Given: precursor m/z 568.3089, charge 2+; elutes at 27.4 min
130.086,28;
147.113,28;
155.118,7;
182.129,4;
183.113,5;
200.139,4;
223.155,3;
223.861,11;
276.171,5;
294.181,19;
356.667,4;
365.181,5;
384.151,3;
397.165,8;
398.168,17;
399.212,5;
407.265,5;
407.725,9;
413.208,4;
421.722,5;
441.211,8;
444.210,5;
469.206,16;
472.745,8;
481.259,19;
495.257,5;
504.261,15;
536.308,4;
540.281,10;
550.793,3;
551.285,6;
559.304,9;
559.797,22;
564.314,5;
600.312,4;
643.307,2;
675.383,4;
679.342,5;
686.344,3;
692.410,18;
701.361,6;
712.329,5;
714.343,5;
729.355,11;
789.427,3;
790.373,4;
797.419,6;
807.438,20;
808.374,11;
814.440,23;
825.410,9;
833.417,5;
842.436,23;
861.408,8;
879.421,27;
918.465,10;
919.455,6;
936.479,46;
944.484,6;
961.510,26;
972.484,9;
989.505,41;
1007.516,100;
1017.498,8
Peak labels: y8 1007.516; y7 936.479; b8 989.505; y1 147.113; y1-NH3 130.086; a8 961.510; b7 842.436; a7 814.440; prec-NH3++ 559.797; y6 807.438; y2 294.181; y5 692.410; y8++ 504.261; b6 729.355; y7-H2O 918.465; b7-NH3 825.410; prec-H2O++ 559.304; b8-NH3 972.484; y7-NH3 919.455; a6 701.361; y3 407.265; b7++ 421.722; b8++ 495.257; b6-NH3 712.329; b2-NH3 183.113; b4 444.210; y2-H2O 276.171; b6++ 365.181; b5 600.312; b2 200.139; b7-NH3++ 413.208; b6-NH3++ 356.667; b2-H2O 182.129; y5-NH3 675.383; y4 536.308; y6-H2O 789.427
Interpretation: KAEDRELFK
Assignment confidence: 99%
Molecular formula: C50H82N14O16
Intensity explained: 70%
Cleavages seen: 8 of 8
Species: Cajanus cajan
Measured neutral mass: 1134.603 Da
Order not fixed by the main ion series: none

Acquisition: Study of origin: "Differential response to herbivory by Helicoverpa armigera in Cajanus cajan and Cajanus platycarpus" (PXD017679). Biological source: Cajanus cajan. Sample details: material: leaf. Proteins were subjected to digestion with trypsin. Instrument of acquisition: Q Exactive HF.